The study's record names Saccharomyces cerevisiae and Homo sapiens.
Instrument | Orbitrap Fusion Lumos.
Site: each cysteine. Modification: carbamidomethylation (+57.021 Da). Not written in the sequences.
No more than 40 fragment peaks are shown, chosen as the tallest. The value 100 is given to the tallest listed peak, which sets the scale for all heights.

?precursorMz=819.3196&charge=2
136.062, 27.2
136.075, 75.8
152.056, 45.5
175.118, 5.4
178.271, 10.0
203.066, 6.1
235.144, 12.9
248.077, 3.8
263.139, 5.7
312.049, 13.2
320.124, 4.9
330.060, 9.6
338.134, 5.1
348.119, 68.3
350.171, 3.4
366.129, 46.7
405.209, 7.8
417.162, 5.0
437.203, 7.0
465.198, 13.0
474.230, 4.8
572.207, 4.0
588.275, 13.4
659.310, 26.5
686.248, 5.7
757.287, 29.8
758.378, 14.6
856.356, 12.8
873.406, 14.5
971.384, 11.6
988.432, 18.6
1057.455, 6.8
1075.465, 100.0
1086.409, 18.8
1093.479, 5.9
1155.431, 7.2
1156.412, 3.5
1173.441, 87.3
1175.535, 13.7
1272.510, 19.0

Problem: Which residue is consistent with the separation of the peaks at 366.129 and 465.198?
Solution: gap=99.069; residue=valine (V); residue mass=99.068

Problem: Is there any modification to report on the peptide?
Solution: Yes, modified as follows: phosphorylation on S11.

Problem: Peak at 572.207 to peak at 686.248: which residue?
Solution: The spacing of 114.041 matches asparagine (N), whose residue mass is 114.043.

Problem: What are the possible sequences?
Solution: DSYVSDDVANS[Phospho]TER (90%); else DSYVSDDVANST[Phospho]ER (5%)

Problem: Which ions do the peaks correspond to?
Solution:
136.075: imm Y
175.118: y1
203.066: b2
235.144: int. YV-CO
263.139: int. YV
338.134: a3
348.119: b3-H2O
350.171: int. SYV
366.129: b3
405.209: y3
417.162: int. VSDD
437.203: y8-H3PO4++
465.198: b4
474.230: y4-H3PO4
572.207: y4
588.275: y5-H3PO4
659.310: y6-H3PO4
686.248: y5
757.287: y6
758.378: y7-H3PO4
856.356: y7
873.406: y8-H3PO4
971.384: y8
988.432: y9-H3PO4
1075.465: y10-H3PO4
1086.409: y9
1155.431: y10-H2O
1156.412: y10-NH3
1173.441: y10
1272.510: y11

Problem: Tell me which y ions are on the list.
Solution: y1, y3, y4, y5, y6, y7, y8, y9, y10 and y11.

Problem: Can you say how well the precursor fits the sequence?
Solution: Calculated m/z: 819.3200; error: -0.5 ppm.